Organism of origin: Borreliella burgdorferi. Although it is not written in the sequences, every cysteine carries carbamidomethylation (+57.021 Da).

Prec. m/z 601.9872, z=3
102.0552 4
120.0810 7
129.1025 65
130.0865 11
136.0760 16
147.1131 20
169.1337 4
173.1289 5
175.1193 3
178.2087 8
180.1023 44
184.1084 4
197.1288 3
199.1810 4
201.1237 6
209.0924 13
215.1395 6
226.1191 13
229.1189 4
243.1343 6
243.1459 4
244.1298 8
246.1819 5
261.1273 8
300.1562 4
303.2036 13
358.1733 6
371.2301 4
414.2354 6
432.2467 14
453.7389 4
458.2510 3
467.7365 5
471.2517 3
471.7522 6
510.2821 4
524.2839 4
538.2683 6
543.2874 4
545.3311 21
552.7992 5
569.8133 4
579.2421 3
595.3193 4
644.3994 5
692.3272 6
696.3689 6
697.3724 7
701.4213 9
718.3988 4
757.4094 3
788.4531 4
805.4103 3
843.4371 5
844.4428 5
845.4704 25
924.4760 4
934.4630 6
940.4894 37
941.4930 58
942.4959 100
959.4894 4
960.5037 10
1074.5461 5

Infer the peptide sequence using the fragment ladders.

For the precursor at m/z 601.9872 in charge state 3+, the neutral mass is 1802.940 Da.

Starting from water plus a proton (19.018), the y series reads from the C-terminus:
y1 147.1131: +128.0953 = K
y2 246.1819: +99.0688 = V
y3 303.2036: +57.0217 = G
y4 432.2467: +129.0431 = E
y5 545.3311: +113.0844 = L/I
y6 644.3994: +99.0683 = V
y7 701.4213: +57.0219 = G
y8 788.4531: +87.0318 = S
y9 845.4704: +57.0173 = G
y10 960.5037: +115.0333 = tentatively D
y11 1074.5461: +114.0424 = N
Gap from the last y ion to MH+: 729.40 = a gap of unknown composition

That gives (729.40 Da)N(115.0333 Da)GSGVLEGVK; these steps do not settle the rest. L stands for leucine or isoleucine, which have the same mass.

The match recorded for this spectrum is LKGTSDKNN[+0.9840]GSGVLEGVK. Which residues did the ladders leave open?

Gap 729.40 -> LKGTSDK (729.402)
Gap 115.0333 -> N[+0.9840] (115.027)
Peptide mass: 1802.937 Da (calculated).

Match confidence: secure, 99%
Peak identities: {"y1": 147.1131, "y2": 246.1819, "y3": 303.2036, "y4": 432.2467, "y5": 545.3311, "y6": 644.3994, "y7": 701.4213, "y8": 788.4531, "y9": 845.4704, "y10": 960.5037, "y11": 1074.5461, "b9": 959.4894, "y1-H2O": 129.1025, "y1-NH3": 130.0865, "y4-H2O": 414.2354, "y10-H2O": 942.4959, "y10-H2O²⁺": 471.7522, "LE-CO internal": 215.1395, "LE internal": 243.1343, "KN internal": 243.1459, "DK internal": 244.1298, "LEG internal": 300.1562, "DKN internal": 358.1733, "immonium E": 102.0552}